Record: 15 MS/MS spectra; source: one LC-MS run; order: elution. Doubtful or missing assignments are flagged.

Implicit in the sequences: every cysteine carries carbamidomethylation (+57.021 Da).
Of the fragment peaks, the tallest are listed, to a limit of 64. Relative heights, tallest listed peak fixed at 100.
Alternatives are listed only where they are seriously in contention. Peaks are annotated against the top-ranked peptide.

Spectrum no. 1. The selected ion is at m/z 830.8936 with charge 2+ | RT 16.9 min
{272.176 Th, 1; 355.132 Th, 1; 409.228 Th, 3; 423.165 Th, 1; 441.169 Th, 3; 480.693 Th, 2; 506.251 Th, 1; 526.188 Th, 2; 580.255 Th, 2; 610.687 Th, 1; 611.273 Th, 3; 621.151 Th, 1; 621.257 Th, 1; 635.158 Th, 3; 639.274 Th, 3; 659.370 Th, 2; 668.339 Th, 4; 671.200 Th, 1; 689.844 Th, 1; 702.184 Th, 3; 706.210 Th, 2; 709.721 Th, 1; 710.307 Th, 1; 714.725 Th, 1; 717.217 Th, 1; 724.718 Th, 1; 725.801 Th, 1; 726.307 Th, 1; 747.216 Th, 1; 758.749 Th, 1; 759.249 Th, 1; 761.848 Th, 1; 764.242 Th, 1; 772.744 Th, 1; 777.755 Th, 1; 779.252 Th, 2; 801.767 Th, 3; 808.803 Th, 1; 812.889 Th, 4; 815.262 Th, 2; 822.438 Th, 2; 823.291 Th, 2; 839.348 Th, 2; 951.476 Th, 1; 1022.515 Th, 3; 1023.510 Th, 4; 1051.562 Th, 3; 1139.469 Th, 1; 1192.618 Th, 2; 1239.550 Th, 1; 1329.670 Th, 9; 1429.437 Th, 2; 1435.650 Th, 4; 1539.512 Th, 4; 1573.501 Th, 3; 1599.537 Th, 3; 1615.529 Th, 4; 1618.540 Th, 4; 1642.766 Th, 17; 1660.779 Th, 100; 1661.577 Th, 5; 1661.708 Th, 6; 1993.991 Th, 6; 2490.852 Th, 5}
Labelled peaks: 409.23 y3, 659.37 y5, 822.44 y6, 951.48 y7, 1022.52 y8, 1192.62 y10, 1329.67 y11, 526.19 b5, 639.27 b6, 710.31 b7, 839.35 b8, 1139.47 b10, 621.26 b6-H2O, 611.27 a6, 1660.78 prec, 1023.51 y8 isotope
ID: ESDHGIAEYHIHPR
Chance of being right: 90%

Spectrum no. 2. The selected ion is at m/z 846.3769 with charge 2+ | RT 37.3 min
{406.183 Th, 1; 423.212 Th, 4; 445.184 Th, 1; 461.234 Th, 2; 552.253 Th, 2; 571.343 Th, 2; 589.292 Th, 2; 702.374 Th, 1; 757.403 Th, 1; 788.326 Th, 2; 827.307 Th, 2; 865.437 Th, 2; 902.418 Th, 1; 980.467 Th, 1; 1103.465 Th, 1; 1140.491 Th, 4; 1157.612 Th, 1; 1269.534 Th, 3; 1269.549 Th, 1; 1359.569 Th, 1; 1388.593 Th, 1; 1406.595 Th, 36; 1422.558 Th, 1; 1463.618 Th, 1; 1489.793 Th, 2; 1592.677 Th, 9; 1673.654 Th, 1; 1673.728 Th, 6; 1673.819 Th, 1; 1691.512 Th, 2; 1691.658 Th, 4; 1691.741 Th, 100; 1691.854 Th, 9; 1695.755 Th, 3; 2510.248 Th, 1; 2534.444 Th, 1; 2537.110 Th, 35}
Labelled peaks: 461.23 y4, 589.29 y5, 702.37 y6, 865.44 y7, 980.47 y8, 1140.49 y9, 1269.55 y10, 1406.60 y11, 1592.68 y12, 423.21 b3, 552.25 b4, 827.31 b6, 1103.47 b8, 1359.57 b10, 1388.59 y11-H2O, 788.33 y12-NH3++, 1691.74 prec
ID: VWHECDYLQQADK
Chance of being right: 99%

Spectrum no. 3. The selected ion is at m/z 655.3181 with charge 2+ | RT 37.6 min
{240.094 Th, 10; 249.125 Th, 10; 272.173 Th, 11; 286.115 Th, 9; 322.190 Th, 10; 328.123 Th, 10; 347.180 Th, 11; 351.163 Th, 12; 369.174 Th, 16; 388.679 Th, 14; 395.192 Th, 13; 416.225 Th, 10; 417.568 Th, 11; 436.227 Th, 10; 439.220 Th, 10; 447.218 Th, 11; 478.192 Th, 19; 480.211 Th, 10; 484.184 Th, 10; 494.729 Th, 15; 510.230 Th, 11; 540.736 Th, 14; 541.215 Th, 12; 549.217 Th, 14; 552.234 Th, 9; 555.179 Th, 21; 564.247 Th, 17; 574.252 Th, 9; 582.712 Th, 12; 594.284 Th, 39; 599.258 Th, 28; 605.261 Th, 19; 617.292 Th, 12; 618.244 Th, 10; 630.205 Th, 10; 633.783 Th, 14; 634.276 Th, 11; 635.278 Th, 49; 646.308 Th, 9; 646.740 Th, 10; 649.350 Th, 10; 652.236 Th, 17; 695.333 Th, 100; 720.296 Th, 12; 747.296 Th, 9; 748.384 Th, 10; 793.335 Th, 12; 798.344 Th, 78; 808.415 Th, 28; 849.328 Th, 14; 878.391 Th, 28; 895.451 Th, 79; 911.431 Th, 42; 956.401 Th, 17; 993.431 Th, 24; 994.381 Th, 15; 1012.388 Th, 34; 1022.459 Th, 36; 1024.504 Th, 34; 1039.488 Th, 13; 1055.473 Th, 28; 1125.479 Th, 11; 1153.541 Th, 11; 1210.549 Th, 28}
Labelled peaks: 447.22 y4, 594.28 y5, 695.33 y6, 808.42 y7, 895.45 y8, 1024.50 y9, 1153.54 y10, 1210.55 y11, 439.22 y8-H2O++, 646.31 prec-H2O++, 478.19 TFND internal
ID: VGEESLTFNDAK
Chance of being right: 99%

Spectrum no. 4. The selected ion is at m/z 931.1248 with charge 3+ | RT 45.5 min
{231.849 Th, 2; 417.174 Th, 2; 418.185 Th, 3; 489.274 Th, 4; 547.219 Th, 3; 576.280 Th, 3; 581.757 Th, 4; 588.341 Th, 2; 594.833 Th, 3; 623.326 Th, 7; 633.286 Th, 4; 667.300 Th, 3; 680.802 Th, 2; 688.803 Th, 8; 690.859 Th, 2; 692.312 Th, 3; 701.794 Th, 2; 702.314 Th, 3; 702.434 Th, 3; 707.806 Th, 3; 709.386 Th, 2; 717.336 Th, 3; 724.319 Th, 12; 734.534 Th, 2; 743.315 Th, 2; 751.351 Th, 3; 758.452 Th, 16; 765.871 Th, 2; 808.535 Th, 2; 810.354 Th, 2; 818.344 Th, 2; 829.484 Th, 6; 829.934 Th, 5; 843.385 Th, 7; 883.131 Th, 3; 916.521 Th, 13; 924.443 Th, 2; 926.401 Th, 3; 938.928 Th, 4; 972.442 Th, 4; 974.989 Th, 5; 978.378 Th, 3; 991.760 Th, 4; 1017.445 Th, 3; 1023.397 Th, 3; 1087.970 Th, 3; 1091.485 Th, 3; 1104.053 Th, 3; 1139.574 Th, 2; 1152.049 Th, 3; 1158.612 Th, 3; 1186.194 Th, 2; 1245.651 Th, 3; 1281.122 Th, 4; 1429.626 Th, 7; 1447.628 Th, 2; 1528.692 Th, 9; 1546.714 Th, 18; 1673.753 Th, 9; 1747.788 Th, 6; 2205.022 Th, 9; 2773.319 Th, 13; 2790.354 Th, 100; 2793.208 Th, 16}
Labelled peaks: 489.27 y5, 588.34 y6, 758.45 y8, 829.48 y9, 916.52 y10, 1158.61 y13, 1245.65 y14, 623.33 y14++, 974.99 y20++, 843.39 b7, 688.80 b11++, 1447.63 b12, 724.32 b12++, 1546.71 b13, 1747.79 b16, 1017.45 b19++, 1152.05 b22++, 1429.63 b12-H2O, 1528.69 b13-H2O, 1673.75 b15-NH3
ID: EKEEAQQQYNQAVSGGQSAGLVSAVGR
Chance of being right: 90%

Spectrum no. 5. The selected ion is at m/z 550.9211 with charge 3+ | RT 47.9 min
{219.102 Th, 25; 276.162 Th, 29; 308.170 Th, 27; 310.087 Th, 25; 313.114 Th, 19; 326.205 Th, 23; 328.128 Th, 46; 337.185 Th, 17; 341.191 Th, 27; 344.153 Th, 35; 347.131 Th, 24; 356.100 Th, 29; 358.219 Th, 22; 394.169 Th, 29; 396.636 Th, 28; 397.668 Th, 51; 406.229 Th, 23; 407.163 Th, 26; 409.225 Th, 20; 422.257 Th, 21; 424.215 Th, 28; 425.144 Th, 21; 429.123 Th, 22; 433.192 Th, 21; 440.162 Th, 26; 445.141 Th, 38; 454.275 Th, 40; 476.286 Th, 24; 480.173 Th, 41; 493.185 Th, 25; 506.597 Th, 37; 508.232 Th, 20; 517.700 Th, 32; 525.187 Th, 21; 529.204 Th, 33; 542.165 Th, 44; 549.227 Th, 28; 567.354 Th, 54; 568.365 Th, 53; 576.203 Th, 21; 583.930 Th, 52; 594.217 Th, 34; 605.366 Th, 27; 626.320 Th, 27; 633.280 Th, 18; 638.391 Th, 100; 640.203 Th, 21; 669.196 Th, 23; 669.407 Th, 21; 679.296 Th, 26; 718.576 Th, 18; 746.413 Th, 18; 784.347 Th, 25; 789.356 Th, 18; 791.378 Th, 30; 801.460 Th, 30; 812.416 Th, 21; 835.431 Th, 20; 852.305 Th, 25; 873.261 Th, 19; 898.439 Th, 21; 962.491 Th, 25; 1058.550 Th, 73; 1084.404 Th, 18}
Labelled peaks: 341.19 y3, 454.28 y4, 567.35 y5, 638.39 y6, 801.46 y7, 1058.55 y9, 1084.40 b9, 576.20 b5-NH3
ID: FDQSDPCYALLGHK
Chance of being right: 90%

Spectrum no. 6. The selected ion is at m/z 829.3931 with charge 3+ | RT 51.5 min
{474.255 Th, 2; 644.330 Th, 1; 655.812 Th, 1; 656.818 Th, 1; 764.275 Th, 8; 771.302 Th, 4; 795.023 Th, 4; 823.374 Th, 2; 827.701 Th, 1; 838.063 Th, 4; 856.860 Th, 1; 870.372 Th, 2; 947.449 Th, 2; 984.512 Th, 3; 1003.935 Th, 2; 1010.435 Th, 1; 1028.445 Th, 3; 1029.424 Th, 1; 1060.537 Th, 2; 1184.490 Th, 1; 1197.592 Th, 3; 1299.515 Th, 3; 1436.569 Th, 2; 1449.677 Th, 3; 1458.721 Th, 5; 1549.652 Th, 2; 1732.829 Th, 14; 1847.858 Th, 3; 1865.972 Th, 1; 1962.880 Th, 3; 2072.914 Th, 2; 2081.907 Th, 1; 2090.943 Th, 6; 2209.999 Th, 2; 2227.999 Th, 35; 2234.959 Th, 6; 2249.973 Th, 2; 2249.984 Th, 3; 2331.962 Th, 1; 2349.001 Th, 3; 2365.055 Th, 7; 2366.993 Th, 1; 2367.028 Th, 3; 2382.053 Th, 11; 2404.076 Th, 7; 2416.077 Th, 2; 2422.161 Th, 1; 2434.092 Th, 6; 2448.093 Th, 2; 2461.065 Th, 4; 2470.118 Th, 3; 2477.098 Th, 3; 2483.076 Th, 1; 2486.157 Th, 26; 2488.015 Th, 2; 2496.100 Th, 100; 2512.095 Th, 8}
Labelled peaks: 474.26 y4, 984.51 y8, 1458.72 y12, 771.30 b7, 870.37 b8, 1028.45 b10, 1010.44 b10-H2O, 2486.16 prec
ID: HVM(ox)GSDQVSAPETFPIHYPTEK
Chance of being right: 60%

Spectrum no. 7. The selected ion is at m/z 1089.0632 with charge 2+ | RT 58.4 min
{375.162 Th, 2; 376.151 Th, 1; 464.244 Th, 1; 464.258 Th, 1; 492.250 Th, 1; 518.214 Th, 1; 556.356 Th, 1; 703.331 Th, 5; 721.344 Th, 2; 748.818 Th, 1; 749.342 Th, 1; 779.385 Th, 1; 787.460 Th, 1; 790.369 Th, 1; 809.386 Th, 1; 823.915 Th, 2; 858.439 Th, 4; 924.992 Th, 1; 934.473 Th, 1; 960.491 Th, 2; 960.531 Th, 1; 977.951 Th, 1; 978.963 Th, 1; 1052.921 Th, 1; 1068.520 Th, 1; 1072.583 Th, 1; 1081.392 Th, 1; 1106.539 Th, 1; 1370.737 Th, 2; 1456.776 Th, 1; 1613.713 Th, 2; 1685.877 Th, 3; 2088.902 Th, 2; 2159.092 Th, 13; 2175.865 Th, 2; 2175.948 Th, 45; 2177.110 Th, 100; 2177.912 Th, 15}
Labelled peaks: 858.44 y8, 1072.58 y10, 1456.78 y14, 1685.88 y16, 492.25 b4, 721.34 b6, 375.16 b3-H2O, 376.15 b3-NH3, 703.33 b6-H2O, 790.37 b7-H2O, 2177.11 prec
ID: QYTVTQSPSLITAAQGQEVR
Chance of being right: 60%

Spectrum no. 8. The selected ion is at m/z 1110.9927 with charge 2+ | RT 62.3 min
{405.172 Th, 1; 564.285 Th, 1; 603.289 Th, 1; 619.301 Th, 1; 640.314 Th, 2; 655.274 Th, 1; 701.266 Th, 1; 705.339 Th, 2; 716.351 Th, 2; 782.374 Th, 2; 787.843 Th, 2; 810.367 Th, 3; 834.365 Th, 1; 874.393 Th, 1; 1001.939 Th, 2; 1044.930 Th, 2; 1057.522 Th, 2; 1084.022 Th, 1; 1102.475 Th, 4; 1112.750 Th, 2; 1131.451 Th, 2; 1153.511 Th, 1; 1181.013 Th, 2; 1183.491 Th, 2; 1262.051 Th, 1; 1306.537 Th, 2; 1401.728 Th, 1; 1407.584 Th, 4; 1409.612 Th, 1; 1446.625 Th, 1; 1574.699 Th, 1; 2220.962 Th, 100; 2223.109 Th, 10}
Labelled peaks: 874.39 y7, 1183.49 y10, 1574.70 y13, 787.84 y13++, 1001.94 y17++, 405.17 b4, 810.37 b7, 1153.51 b10, 782.37 a7, 1102.48 prec-NH3++, 2220.96 prec
ID: FAEGELYIDDGHSFNYDTK
Chance of being right: 90%

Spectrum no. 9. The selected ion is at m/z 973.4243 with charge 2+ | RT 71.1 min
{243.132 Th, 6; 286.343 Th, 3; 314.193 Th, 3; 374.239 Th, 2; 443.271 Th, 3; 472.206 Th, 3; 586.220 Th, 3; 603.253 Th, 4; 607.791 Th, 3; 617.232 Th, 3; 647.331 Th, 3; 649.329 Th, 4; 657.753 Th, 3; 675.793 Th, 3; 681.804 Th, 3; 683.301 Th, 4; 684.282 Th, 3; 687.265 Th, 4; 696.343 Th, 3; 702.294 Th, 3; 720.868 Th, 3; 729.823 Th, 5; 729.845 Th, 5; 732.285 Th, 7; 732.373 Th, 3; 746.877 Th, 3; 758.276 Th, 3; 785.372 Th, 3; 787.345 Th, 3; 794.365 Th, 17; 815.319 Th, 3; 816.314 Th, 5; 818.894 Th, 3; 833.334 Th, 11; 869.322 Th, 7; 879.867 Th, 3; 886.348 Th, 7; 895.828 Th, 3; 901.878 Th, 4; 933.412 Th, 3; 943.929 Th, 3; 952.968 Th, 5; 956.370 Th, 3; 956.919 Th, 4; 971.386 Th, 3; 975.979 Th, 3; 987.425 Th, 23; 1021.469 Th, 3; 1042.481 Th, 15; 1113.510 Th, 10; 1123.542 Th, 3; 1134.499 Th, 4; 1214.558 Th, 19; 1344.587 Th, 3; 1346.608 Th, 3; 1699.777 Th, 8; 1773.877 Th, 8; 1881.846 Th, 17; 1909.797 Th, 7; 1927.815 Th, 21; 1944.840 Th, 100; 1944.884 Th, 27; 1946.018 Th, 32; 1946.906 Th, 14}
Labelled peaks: 647.33 y5, 794.37 y6, 1042.48 y8, 1113.51 y9, 1214.56 y10, 607.79 y10++, 1699.78 y14, 603.25 b5, 732.29 b6, 833.33 b7, 586.22 b5-NH3, 815.32 b7-H2O, 816.31 b7-NH3, 886.35 b8-H2O, 987.43 b9-H2O, 472.21 DLEN internal
ID: MDLENETATFM(ox)CLAQR
Chance of being right: 90%

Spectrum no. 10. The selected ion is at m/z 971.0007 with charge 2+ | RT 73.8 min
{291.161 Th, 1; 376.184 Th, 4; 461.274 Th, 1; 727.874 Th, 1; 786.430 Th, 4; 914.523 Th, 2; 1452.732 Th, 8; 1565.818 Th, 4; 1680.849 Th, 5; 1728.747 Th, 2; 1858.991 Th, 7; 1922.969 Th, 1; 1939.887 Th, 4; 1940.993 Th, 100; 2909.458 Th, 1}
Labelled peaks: 291.16 y3, 786.43 y8, 914.52 y9, 1452.73 y13, 1565.82 y14, 1680.85 y15, 376.18 b3, 1940.99 prec
ID: FLDLPDYYKPGEVISGK
Chance of being right: 90%

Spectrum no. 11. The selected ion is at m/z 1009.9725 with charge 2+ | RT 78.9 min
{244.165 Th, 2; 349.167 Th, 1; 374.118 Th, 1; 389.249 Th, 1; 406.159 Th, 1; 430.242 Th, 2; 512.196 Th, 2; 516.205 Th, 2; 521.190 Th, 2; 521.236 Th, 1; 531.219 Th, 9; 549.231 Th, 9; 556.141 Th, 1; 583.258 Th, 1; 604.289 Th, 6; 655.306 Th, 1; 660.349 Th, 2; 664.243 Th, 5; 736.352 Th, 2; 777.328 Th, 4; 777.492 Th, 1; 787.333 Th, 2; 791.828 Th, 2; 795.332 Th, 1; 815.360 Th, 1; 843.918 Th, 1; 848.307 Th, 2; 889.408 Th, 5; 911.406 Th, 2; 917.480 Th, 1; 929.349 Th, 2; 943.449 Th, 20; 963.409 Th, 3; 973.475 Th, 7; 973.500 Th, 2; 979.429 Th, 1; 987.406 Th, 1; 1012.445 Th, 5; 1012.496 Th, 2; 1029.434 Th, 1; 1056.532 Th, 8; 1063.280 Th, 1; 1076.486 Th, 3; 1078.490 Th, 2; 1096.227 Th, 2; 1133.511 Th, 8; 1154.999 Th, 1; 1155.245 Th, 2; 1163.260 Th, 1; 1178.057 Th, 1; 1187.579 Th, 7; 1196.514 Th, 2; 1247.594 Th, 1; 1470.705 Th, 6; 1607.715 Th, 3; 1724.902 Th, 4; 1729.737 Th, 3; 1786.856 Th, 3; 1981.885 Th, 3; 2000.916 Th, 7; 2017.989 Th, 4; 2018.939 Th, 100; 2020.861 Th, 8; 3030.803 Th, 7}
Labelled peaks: 244.17 y2, 430.24 y3, 943.45 y8, 1056.53 y9, 1187.58 y10, 1470.71 y12, 1786.86 y15, 549.23 b5, 963.41 b8, 1076.49 b9, 531.22 b5-H2O, 521.24 a5, 2018.94 prec, 516.21 EEAW internal
ID: MTTTNPWMIPSEEAWPK
Chance of being right: 90%

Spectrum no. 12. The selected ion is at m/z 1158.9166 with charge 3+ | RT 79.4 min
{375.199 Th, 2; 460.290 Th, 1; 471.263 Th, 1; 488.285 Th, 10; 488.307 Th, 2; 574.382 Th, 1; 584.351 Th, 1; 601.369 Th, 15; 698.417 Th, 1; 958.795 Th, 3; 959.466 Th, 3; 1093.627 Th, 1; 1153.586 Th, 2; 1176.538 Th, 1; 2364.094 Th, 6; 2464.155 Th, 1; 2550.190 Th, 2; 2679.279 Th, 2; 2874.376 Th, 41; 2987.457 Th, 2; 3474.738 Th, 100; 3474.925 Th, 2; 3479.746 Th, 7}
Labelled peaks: 2364.09 y19, 2550.19 y21, 2874.38 y24, 2987.46 y25, 375.20 b3, 488.29 b4, 601.37 b5, 698.42 b6, 471.26 b4-NH3, 1093.63 b10-H2O, 460.29 a4, 3474.74 prec
ID: IFNLLPVQSVSSYPYTVEDQQECLHVRPR
Chance of being right: 60%

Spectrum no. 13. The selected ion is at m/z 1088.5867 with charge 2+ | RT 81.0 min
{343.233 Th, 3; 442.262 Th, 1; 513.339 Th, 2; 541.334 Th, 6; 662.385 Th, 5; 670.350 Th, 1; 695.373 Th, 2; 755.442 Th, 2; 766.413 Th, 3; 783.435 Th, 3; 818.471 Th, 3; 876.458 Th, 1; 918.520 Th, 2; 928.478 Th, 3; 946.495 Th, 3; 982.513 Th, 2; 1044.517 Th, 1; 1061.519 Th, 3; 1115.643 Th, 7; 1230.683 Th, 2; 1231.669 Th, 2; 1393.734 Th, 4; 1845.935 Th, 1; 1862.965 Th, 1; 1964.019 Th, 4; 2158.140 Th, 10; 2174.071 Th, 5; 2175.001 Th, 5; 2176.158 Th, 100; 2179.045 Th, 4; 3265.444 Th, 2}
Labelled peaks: 343.23 y3, 662.39 y6, 818.47 y8, 1115.64 y11, 1230.68 y12, 1393.73 y13, 1862.97 y18, 1964.02 y19, 982.51 y19++, 541.33 b5, 783.44 b8, 946.50 b9, 1061.52 b10, 1845.94 y18-NH3, 695.37 b7-NH3, 766.41 b8-NH3, 928.48 b9-H2O, 513.34 a5, 755.44 a8, 2176.16 prec, 442.26 LTNI internal
ID: VLTNIGNAYDPVTGVFTAPVK
Chance of being right: 90%

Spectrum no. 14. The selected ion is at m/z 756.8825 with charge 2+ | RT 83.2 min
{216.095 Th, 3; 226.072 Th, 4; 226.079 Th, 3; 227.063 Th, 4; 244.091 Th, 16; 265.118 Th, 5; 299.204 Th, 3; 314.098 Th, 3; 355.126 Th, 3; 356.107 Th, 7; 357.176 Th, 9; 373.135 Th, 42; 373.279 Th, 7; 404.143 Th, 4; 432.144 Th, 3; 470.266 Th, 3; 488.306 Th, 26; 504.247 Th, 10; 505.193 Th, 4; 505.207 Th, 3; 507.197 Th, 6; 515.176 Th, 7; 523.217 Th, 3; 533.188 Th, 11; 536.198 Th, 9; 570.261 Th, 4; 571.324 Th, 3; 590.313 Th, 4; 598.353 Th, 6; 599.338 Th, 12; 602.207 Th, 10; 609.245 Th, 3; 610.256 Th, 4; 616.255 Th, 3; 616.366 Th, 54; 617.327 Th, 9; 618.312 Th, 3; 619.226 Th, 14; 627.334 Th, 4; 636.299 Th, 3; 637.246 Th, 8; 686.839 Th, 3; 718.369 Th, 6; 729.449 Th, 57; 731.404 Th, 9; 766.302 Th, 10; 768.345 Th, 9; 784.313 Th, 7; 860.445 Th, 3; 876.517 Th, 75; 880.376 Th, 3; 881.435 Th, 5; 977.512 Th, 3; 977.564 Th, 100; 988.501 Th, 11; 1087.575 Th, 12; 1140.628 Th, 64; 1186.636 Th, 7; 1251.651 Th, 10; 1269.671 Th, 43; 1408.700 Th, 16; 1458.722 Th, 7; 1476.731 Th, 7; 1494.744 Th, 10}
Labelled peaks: 373.28 y3, 488.31 y4, 616.37 y5, 729.45 y6, 876.52 y7, 977.56 y8, 1140.63 y9, 1269.67 y10, 244.09 b2, 373.14 b3, 536.20 b4, 637.25 b5, 784.31 b6, 598.35 y5-H2O, 599.34 y5-NH3, 1251.65 y10-H2O, 226.08 b2-H2O, 227.06 b2-NH3, 355.13 b3-H2O, 356.11 b3-NH3, 766.30 b6-H2O, 880.38 b7-NH3, 216.10 a2, 265.12 YT internal, 357.18 IQD internal, 504.25 FIQD internal
ID: NEEYTFIQDLIK
Chance of being right: 99%

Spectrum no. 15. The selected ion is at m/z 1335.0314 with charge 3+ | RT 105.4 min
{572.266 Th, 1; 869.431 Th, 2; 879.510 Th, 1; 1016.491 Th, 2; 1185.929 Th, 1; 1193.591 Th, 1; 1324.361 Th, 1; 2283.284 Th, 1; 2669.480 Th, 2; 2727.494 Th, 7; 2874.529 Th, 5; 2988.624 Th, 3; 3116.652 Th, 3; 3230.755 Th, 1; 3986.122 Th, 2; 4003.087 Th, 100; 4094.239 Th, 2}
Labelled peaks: 879.51 y15++, 2283.28 y20, 2727.49 y24, 2874.53 y25, 3116.65 y27, 572.27 b7, 1016.49 b11, 869.43 b10-H2O, 4003.09 prec
ID: GTEAAAATTIEIM(ox)PM(ox)SLPDTVILNRPFLVLIVEDTTK
Chance of being right: 60%

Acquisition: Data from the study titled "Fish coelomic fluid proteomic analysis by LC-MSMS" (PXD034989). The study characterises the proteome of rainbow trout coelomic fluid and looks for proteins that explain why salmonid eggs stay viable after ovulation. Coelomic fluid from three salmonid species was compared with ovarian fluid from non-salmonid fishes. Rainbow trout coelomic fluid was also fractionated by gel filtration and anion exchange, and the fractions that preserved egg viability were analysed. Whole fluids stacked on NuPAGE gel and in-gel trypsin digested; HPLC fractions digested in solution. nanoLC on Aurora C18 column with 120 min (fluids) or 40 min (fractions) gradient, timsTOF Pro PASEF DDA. The protease here was trypsin. The instrument used was timsTOF Pro.